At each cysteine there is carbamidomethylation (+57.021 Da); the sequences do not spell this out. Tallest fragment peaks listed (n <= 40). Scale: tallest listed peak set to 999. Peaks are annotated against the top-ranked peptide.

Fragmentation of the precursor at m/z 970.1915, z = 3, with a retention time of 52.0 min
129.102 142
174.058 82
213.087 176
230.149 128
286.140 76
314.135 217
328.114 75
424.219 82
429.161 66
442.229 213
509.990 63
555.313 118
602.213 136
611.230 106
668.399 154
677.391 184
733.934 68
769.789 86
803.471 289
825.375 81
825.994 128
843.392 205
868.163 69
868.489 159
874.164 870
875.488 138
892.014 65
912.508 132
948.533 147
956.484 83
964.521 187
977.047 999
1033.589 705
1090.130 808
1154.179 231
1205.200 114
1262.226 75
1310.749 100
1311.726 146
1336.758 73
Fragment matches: 677.391 = y12++; 733.934 = y13++ +L; 825.994 = y15++ +AL; 948.533 = y17++ +NM; 977.047 = y18++ +G; 1033.589 = y19++ +I; 1090.130 = y20++ +L; 1154.179 = y21++ +K; 1262.226 = y23++ +DT; 1310.749 = y24++ +P; 874.164 = y24+++; 912.508 = y25+++ +D; 174.058 = b1+ +(ac)-M; 602.213 = b5+; 843.392 = b7+ +KL; 956.484 = b8+ +I; 1336.758 = y12-NH3+; 825.375 = b7-H2O+; 964.521 = parent-NH3+++; 213.087 = int. DP; 230.149 = int. TK; 314.135 = int. PDT; 328.114 = int. DPD; 429.161 = int. DPDT; 442.229 = int. PDTK; 555.313 = int. PDTKL; 668.399 = int. PDTKLI
Proposed sequence: (ac)-MDPDTKLIGNMALLPIRSQFKGPAPR
Estimated confidence: 90%
Not ruled out: nothing close
Precursor mass error: +2.2 ppm
Explained intensity: 81%
Bond coverage: 11 of 25
Protein match: Actin-related protein 2/3 complex subunit 3 (ARPC3, O15145)
Protein's organism: Homo sapiens
Residues whose order the peaks leave open: D4-T5, N10-M11, A12-L13, P15-R26

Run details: Sample organism: Homo sapiens. Fragmentation method: HCD.